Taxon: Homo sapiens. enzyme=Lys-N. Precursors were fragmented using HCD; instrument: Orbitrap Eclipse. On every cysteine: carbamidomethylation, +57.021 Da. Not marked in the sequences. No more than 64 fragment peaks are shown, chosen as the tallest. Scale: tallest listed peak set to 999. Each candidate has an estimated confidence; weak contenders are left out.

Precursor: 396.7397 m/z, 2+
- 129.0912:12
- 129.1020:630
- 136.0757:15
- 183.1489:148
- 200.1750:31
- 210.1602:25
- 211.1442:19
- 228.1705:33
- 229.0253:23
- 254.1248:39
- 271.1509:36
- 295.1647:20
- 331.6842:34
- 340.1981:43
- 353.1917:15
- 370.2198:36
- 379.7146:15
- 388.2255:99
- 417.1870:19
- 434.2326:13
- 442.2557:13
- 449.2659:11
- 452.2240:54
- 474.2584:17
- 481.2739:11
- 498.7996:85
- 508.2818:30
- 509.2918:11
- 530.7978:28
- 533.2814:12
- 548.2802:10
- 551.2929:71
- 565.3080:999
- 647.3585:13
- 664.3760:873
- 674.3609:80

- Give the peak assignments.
  y2 at 295.1647; y4 at 508.2818; y5 at 565.3080; y6 at 664.3760; b2 at 228.1705; y5-NH3 at 548.2802; b2-H2O at 210.1602; b2-NH3 at 211.1442; a2 at 200.1750; precursor-NH3++ at 388.2255; GGR internal at 271.1509; VGGR internal at 370.2198; immonium Y at 136.0757

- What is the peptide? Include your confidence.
  KVGGRYL - almost certain

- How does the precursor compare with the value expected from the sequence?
  With a calculated m/z of 396.7400, the error comes to -0.7 ppm.